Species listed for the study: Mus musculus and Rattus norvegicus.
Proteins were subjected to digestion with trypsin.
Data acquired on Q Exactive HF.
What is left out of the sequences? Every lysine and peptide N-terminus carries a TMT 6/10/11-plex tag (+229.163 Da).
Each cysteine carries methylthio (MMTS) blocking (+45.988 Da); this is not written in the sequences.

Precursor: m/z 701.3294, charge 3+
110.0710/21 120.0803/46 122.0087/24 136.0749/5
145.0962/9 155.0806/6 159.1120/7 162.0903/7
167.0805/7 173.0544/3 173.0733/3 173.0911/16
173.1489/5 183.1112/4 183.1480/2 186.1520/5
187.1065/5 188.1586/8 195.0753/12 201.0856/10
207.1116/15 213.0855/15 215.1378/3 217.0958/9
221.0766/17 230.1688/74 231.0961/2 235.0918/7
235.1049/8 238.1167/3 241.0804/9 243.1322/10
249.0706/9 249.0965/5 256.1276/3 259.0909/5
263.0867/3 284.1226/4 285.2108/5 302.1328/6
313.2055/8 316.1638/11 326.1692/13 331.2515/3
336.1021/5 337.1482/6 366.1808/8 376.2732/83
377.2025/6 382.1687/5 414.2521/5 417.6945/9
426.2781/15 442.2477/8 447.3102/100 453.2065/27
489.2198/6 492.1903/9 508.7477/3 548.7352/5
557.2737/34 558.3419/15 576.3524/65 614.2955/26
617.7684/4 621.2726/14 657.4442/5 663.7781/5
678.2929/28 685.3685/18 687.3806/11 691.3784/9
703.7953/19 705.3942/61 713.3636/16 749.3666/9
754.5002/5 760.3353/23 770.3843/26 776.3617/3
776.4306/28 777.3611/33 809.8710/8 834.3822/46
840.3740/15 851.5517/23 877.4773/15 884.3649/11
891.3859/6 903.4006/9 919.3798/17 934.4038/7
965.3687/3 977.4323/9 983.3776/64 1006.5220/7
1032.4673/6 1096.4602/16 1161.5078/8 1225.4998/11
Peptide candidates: {"M[Oxidation]EDGVGCLETAEEAK": "firm"}
Bond coverage: 13 of 14
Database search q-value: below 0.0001
Precursor neutral mass: 2100.966 Da
Fragment ions: [(376.2732, "y(1)"), (447.3102, "y(2)"), (576.3524, "y(3)"), (705.3942, "y(4)"), (776.4306, "y(5)"), (877.4773, "y(6)"), (1006.5220, "y(7)"), (377.2025, "b(1)"), (621.2726, "b(3)"), (678.2929, "b(4)"), (777.3611, "b(5)"), (834.3822, "b(6)"), (983.3776, "b(7)"), (1096.4602, "b(8)"), (1225.4998, "b(9)"), (558.3419, "y(3)-H2O"), (687.3806, "y(4)-H2O"), (442.2477, "b(2)-CH4SO"), (557.2737, "b(3)-CH4SO"), (614.2955, "b(4)-CH4SO"), (713.3636, "b(5)-CH4SO"), (770.3843, "b(6)-CH4SO"), (919.3798, "b(7)-CH4SO"), (965.3687, "b(7)-H2O"), (1032.4673, "b(8)-CH4SO"), (1161.5078, "b(9)-CH4SO"), (749.3666, "a(5)"), (145.0962, "int(TA-CO)"), (155.0806, "int(TA-H2O)"), (173.0544, "int(DG)"), (173.0911, "int(TA)"), (201.0856, "int(AE)"), (213.0855, "int(ET-H2O)"), (215.1378, "int(LE-CO)"), (231.0961, "int(ET)"), (235.0918, "int(CL-CO)"), (241.0804, "int(EE-H2O)"), (243.1322, "int(LE)"), (259.0909, "int(EE)"), (263.0867, "int(CL)"), (284.1226, "int(ETA-H2O)"), (302.1328, "int(ETA)"), (230.1688, "intact tag")]